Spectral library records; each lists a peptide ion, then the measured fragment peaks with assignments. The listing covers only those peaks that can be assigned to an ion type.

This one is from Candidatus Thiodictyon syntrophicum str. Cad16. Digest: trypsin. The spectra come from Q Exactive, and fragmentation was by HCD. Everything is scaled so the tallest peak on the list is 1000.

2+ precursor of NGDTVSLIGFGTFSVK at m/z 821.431
peak 842.441 / 1000 [y8]; peak 1155.646 / 876 [y11]; peak 955.525 / 677 [y9]; peak 370.136 / 443 [b4-18]; peak 172.072 / 287 [b2];
peak 1068.611 / 266 [y10]; peak 187.108 / 249 [int VS]; peak 638.351 / 238 [y6]; peak 333.213 / 204 [y3]; peak 388.146 / 197 [b4];
peak 1254.714 / 197 [y12]; peak 469.204 / 183 [b5-18]; peak 120.081 / 179 [imm(F)]; peak 287.098 / 177 [b3]; peak 785.420 / 169 [y7];
peak 371.120 / 158 [b4-17]; peak 147.113 / 91 [y1]; peak 159.113 / 82 [int VS-28]; peak 173.129 / 78 [int TV-28]; peak 217.082 / 68 [int DT];
peak 480.283 / 65 [y4]; peak 1355.766 / 64 [y13]; peak 201.124 / 57 [int TV]; peak 556.234 / 45 [b6-18]; peak 270.071 / 44 [b3-17]
Match confidence: near certain, 99%

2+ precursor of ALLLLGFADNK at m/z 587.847
peak 298.212 / 1000 [b3]; peak 651.307 / 779 [y6]; peak 185.128 / 716 [b2]; peak 764.392 / 613 [y7]; peak 157.133 / 606 [a2];
peak 877.479 / 527 [y8]; peak 129.102 / 178 [y1-18]; peak 447.221 / 152 [y4]; peak 261.155 / 131 [y2]; peak 411.295 / 127 [b4];
peak 376.182 / 116 [y3]; peak 199.180 / 114 [int LL-28]; peak 227.174 / 107 [int LL]; peak 120.081 / 94 [imm(F)]; peak 244.128 / 79 [y2-17]
Match confidence: near certain, 99%

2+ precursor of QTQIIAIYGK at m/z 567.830
peak 551.318 / 1000 [y5]; peak 367.197 / 996 [y3]; peak 664.401 / 970 [y6]; peak 204.134 / 954 [y2]; peak 341.145 / 705 [b3-17];
peak 558.822 / 703 [prec-18(2+)]; peak 777.489 / 417 [y7]; peak 480.281 / 374 [y4]; peak 129.102 / 356 [y1-18]; peak 637.366 / 350 [b6-18];
peak 136.075 / 326 [imm(Y)]; peak 454.229 / 316 [b4-17]; peak 212.103 / 313 [b2-18]; peak 905.545 / 299 [y8]; peak 230.113 / 283 [b2];
peak 298.212 / 259 [int IIA]; peak 453.245 / 256 [b4-18]; peak 130.086 / 115 [y1-17]; peak 340.160 / 108 [b3-18]; peak 147.113 / 91 [y1];
peak 186.123 / 80 [y2-18]; peak 185.129 / 79 [int IA]; peak 426.270 / 69 [int QIIA]; peak 187.108 / 54 [y2-17]; peak 202.118 / 53 [a2]
Match confidence: near certain, 99%

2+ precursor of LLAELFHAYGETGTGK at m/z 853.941
peak 1020.473 / 1000 [y10]; peak 812.378 / 888 [y8]; peak 883.415 / 771 [y9]; peak 227.175 / 757 [b2]; peak 649.315 / 679 [y7];
peak 199.180 / 397 [a2]; peak 1168.542 / 375 [y11+i]; peak 204.134 / 362 [y2]; peak 427.254 / 330 [b4]; peak 1167.534 / 305 [y11];
peak 824.469 / 301 [b7]; peak 740.855 / 296 [y14(2+)]; peak 1058.558 / 284 [b9]; peak 314.170 / 273 [int LAE]; peak 463.250 / 265 [y5];
peak 298.212 / 250 [b3]; peak 895.510 / 211 [b8]; peak 687.409 / 207 [b6]; peak 201.087 / 206 [int AE]; peak 540.338 / 205 [b5];
peak 362.202 / 186 [y4]; peak 129.102 / 184 [y1-18]; peak 120.081 / 130 [imm(F)]
Match confidence: near certain, 99%